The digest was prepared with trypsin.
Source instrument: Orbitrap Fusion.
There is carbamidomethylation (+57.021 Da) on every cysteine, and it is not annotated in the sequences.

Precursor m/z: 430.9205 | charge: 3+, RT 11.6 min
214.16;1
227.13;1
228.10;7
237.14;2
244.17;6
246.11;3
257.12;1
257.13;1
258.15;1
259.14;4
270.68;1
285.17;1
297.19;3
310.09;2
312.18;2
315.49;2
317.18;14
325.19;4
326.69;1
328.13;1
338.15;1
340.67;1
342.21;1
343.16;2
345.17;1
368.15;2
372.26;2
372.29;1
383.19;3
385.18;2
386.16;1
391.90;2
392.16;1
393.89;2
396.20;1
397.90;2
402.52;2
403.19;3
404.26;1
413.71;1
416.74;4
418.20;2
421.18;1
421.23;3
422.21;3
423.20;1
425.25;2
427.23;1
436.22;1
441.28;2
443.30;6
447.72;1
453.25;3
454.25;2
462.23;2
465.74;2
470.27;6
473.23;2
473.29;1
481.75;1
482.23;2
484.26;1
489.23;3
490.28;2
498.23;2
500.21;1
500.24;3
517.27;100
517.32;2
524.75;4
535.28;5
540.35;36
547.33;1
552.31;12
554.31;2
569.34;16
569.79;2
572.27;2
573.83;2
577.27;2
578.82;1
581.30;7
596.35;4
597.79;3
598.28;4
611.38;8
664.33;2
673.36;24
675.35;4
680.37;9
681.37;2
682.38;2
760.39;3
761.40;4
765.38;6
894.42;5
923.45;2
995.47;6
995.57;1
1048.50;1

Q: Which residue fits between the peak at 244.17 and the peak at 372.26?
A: For a gap of 128.09, the match is lysine (K), with residue mass 128.09.

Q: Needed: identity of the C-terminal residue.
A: The residue is lysine (K).

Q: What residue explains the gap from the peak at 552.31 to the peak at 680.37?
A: It works out to 128.06, which fits glutamine (Q) (residue mass 128.06).

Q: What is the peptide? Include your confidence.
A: VPVQQQAPAKPK [99%]

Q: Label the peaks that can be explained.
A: 244.17 -> y_2, 270.68 -> y_5^2+, 297.19 -> int. PAK, 325.19 -> int. PVQ, 372.26 -> y_3, 385.18 -> int. QQQ, 397.90 -> y_11^3+, 425.25 -> parent-NH3^3+, 443.30 -> y_4, 535.28 -> b_5-NH3, 540.35 -> y_5, 552.31 -> b_5, 581.30 -> int. PVQQQ, 596.35 -> y_11^2+, 611.38 -> y_6, 680.37 -> b_6, 995.57 -> y_9
Likely co-fragmented peptide: TSGVPGTSR (2+), giving 345.17 -> b_4, 517.27 -> y_5, 673.36 -> y_7, 760.39 -> y_8